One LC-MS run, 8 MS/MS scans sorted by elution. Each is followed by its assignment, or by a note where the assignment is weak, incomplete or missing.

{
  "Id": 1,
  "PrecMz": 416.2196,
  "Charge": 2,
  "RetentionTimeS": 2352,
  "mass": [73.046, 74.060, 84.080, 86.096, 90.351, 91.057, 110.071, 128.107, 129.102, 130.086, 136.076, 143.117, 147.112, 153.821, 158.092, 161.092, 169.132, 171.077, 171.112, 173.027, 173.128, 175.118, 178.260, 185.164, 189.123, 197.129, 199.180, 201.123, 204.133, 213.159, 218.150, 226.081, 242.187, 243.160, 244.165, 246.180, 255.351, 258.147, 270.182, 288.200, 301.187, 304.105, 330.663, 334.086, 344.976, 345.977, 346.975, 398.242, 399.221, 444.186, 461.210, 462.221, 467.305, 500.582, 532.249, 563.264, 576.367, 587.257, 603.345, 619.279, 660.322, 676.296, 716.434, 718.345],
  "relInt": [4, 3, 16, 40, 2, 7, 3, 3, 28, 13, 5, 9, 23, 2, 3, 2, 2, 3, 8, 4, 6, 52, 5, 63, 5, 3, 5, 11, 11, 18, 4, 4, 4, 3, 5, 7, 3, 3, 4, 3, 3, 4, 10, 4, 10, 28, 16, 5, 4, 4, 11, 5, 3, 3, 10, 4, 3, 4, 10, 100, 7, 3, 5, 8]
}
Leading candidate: LVSAGNDR
Reliability: fairly confident
Theoretical neutral mass: 830.4246 Da
Peak labels:
m/z 619.279: y6
m/z 185.164: a2
m/z 175.118: y1
m/z 86.096: immonium L/I
m/z 213.159: b2
m/z 461.210: y4
m/z 532.249: y5
m/z 718.345: y7
m/z 444.186: y4-17
m/z 158.092: y1-17

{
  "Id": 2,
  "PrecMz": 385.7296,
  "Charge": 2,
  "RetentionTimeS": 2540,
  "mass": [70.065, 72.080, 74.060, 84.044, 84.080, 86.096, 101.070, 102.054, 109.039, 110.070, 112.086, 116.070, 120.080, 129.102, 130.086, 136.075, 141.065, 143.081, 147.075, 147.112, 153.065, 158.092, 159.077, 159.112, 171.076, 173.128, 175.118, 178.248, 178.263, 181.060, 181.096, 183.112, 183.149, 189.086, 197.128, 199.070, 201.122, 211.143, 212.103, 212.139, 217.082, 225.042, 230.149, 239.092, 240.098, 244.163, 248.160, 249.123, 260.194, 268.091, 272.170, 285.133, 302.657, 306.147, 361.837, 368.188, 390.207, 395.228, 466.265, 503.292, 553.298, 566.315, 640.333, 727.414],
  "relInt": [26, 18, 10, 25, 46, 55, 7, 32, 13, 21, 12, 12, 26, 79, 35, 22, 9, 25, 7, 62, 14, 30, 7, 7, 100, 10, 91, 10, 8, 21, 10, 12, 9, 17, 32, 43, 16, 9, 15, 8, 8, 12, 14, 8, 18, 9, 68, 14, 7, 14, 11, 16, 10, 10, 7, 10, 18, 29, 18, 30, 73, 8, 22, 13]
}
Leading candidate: none found

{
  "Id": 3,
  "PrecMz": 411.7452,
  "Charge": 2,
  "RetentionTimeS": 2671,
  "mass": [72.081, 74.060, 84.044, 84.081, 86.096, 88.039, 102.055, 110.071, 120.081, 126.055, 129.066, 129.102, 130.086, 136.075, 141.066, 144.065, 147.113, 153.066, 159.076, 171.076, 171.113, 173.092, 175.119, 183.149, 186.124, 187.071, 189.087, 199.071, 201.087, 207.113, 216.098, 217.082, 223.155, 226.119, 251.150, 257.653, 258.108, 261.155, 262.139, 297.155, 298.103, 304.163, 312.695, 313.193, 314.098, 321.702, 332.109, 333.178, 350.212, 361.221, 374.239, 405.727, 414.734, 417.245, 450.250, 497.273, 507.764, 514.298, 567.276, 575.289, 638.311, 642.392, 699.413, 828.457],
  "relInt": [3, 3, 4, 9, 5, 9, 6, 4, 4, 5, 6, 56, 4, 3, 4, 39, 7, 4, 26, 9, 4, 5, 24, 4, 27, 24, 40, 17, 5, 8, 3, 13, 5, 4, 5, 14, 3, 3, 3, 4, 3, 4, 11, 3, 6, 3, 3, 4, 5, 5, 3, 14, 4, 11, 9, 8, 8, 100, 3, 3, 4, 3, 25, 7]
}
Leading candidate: TPHIINK
Reliability: leaning
Peak labels:
m/z 129.102: y1-18
m/z 312.695: y5(2+)
m/z 84.081: immonium K-17
m/z 147.113: y1
m/z 86.096: immonium L/I
m/z 361.221: y6(2+)
m/z 130.086: y1-17
m/z 110.071: immonium H
m/z 171.113: a2
m/z 374.239: y3
m/z 261.155: y2
m/z 74.060: a1

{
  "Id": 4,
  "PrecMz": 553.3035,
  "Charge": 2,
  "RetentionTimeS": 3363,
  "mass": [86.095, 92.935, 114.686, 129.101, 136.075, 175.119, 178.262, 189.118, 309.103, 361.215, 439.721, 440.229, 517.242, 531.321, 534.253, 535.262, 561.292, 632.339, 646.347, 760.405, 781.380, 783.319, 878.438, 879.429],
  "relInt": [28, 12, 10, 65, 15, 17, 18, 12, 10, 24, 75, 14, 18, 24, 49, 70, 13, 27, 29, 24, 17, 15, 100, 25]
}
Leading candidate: KVPGYGESIR
Reliability: fairly confident
Theoretical neutral mass: 1104.5928 Da
Peak labels:
m/z 878.438: y8
m/z 439.721: y8(2+)
m/z 86.095: immonium L/I
m/z 781.380: y7
m/z 175.119: y1
m/z 136.075: immonium Y
m/z 561.292: y5

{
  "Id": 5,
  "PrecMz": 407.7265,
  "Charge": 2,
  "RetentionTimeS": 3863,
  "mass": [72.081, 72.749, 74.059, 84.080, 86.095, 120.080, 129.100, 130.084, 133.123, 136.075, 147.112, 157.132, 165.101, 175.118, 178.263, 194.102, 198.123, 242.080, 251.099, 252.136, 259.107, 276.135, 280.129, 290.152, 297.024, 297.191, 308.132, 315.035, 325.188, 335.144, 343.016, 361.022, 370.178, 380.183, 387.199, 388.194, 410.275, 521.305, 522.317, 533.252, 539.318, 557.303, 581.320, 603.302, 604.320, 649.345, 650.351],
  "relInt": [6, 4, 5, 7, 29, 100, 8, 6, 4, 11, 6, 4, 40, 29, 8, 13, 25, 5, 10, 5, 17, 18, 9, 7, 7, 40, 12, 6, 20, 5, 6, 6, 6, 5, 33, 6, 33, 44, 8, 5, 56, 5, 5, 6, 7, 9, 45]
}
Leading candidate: no reliable match

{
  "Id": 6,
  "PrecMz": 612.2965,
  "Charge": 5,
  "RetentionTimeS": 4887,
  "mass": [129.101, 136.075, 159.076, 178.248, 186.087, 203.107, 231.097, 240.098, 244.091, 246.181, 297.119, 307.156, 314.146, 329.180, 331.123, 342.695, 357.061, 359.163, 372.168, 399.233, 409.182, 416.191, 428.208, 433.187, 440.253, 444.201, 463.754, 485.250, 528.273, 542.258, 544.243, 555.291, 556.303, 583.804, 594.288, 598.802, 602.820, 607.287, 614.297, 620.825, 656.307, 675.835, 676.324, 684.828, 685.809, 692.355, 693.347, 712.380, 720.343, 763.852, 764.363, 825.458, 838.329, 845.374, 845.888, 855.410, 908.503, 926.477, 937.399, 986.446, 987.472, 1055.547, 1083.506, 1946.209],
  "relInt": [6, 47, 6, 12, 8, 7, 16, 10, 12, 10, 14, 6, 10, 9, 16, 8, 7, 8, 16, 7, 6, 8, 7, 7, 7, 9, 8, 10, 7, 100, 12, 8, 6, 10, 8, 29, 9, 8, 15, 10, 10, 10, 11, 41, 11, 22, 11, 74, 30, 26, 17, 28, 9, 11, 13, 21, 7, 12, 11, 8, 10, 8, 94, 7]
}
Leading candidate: not identified

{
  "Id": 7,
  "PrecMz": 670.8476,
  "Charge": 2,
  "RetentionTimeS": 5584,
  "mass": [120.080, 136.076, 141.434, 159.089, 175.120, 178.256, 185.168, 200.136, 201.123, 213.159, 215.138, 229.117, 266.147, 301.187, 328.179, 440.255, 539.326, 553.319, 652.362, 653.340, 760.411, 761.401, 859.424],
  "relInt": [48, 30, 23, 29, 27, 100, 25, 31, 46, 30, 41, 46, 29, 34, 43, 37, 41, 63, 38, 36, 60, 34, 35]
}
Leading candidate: unknown

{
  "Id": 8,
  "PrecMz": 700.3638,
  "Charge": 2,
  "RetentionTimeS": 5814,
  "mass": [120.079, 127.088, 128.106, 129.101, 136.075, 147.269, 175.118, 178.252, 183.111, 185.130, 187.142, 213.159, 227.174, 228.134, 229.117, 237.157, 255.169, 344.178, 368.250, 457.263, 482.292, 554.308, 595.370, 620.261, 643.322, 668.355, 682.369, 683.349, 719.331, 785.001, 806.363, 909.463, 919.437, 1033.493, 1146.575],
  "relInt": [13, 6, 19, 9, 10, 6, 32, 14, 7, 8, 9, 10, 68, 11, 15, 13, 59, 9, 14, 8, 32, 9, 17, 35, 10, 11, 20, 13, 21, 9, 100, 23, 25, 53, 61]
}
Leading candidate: no reliable match

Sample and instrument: Sample details: organism: Saccharomyces cerevisiae. Cleavage enzyme: trypsin. Frag. method: HCD.